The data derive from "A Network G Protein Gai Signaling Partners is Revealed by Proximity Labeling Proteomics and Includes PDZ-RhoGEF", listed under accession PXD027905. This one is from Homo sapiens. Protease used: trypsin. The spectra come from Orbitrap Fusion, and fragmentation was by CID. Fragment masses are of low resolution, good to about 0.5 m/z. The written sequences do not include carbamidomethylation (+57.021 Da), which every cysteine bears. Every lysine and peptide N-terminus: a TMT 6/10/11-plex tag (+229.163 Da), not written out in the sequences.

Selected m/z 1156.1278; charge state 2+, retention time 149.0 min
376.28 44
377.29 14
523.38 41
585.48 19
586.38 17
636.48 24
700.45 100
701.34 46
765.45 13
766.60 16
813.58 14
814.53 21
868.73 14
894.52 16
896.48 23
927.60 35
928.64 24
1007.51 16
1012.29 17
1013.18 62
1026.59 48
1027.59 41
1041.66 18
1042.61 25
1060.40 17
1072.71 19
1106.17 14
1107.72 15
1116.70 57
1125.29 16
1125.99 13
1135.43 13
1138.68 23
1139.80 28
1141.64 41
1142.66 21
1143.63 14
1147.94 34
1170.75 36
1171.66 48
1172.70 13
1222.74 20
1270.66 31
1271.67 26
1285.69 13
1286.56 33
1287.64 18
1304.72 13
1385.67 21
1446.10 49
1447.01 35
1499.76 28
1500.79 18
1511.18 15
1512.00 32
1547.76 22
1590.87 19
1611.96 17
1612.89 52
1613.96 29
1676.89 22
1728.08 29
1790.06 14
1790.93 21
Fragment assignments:
* 376.28 = y1
* 523.38 = y2
* 636.48 = y3
* 765.45 = y4
* 894.52 = y5
* 1041.66 = y6
* 1170.75 = y7
* 1285.69 = y8
* 1611.96 = y11
* 585.48 = b3
* 700.45 = b4
* 813.58 = b5
* 927.60 = b6
* 1026.59 = b7
* 1141.64 = b8
* 1270.66 = b9
* 377.29 = y1+i
* 701.34 = b4+i
* 1142.66 = b8+i
* 1271.67 = b9+i
Peptide call: ILEDLNVDEFEEIFK
Probability correct: 99%
Modified residues: only the fixed ones | Molecular formula: C101[13C]8H169N19[15N]2O33 | Precursor mass error: +0.4 ppm | Backbone bonds with an ion: 12 of 14 | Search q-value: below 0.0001 | Protein match: Formin-like protein 2 (FMNL2, Q96PY5) | Species: Homo sapiens | Measured neutral mass: 2310.241 Da | Stretches of unproven order: I1-E3